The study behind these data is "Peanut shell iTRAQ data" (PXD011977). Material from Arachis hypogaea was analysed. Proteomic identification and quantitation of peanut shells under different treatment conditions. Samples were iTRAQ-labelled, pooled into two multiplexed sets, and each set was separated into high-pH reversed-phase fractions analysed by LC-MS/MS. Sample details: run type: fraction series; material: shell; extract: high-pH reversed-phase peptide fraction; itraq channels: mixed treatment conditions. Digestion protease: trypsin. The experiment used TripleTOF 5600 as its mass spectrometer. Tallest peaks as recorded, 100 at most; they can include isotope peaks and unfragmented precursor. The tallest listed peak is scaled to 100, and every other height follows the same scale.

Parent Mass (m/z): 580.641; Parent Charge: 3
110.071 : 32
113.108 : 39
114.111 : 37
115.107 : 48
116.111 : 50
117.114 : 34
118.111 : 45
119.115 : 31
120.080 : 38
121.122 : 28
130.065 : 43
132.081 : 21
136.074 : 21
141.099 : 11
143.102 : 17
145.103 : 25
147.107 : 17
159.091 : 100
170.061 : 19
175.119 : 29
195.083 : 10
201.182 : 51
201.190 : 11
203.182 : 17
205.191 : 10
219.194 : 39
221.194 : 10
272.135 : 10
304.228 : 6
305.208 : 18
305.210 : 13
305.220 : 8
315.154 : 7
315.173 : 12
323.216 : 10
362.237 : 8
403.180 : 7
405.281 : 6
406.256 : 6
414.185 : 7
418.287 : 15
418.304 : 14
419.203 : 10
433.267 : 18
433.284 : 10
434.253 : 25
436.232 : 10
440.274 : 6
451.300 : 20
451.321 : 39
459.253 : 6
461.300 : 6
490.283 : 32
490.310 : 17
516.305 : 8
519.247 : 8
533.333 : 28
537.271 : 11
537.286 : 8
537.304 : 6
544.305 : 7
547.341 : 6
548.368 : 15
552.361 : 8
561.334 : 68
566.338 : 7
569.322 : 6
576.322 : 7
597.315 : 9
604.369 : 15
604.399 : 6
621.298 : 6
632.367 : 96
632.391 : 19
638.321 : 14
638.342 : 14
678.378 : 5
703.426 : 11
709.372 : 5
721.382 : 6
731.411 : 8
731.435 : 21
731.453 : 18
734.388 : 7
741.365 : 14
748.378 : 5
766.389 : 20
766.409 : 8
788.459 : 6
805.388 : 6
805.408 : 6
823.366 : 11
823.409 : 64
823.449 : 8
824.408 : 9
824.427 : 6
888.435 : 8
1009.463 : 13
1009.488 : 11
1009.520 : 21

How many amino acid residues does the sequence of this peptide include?
A total of 14 residues.

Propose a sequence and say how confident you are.
[iTRAQ8plex]-QGAAVWGGATTFNR (confidence 0.99)

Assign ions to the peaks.
175.119 = y1, 436.232 = y3, 537.271 = y4, 638.321 = y5, 709.372 = y6, 766.389 = y7, 823.409 = y8, 1009.488 = y9, 433.267 = b1, 490.283 = b2, 561.334 = b3, 632.367 = b4, 731.435 = b5, 272.135 = y2-NH3, 419.203 = y3-NH3, 621.298 = y5-NH3, 748.378 = y7-H2O, 805.388 = y8-H2O, 544.305 = b3-NH3, 405.281 = a1, 533.333 = a3, 604.369 = a4, 159.091 = immonium W, 305.210 = intact tag, 113.108 = reporter ion, 114.111 = reporter ion, 115.107 = reporter ion, 116.111 = reporter ion, 117.114 = reporter ion, 118.111 = reporter ion, 119.115 = reporter ion, 121.122 = reporter ion, 824.408 = y8 isotope

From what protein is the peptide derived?
Eukaryotic translation initiation factor 3 subunit B (Ahy_B10g104643, A0A444X619), residues 234 to 247; the same sequence is also encoded elsewhere (other genes: 1).

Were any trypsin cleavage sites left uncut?
Zero missed sites.

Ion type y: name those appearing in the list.
y1, y3, y4, y5, y6, y7, y8 and y9.

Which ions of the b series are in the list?
b1, b2, b3, b4 and b5.